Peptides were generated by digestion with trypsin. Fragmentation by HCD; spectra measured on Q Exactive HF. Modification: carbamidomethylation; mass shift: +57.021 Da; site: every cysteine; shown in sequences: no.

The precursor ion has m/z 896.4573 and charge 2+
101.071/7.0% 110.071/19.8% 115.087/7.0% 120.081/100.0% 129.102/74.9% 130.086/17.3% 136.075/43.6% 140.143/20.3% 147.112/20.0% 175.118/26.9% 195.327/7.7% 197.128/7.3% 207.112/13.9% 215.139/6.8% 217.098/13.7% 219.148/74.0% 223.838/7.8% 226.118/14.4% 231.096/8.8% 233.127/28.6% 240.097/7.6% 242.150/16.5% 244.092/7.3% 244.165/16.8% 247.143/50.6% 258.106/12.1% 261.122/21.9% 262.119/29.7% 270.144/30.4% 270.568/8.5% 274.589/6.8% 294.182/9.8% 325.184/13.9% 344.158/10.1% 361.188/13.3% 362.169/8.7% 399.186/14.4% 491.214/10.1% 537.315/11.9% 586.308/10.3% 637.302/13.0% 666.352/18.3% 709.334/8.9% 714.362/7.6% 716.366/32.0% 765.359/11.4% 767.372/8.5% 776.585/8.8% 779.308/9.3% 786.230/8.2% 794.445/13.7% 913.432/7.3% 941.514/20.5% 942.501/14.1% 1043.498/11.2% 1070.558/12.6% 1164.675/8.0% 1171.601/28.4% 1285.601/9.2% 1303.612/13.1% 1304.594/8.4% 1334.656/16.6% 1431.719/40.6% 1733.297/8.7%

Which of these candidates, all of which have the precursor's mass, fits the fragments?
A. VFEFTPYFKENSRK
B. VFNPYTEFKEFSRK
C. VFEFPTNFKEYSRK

The answer is B, VFNPYTEFKEFSRK.

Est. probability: 99%
Peak identities:
120.081,immonium F
129.102,y1-H2O
130.086,y1-NH3
136.075,immonium Y
147.112,y1
219.148,a2
231.096,int. TE
233.127,int. PY-CO
247.143,b2
261.122,int. PY
262.119,int. FN
344.158,b3-NH3
361.188,b3
362.169,int. PYT
491.214,int. PYTE
537.315,y4
586.308,y9++
666.352,y5
716.366,y11++
794.445,y6
941.514,y7
1070.558,y8
1171.601,y9
1334.656,y10
1431.719,y11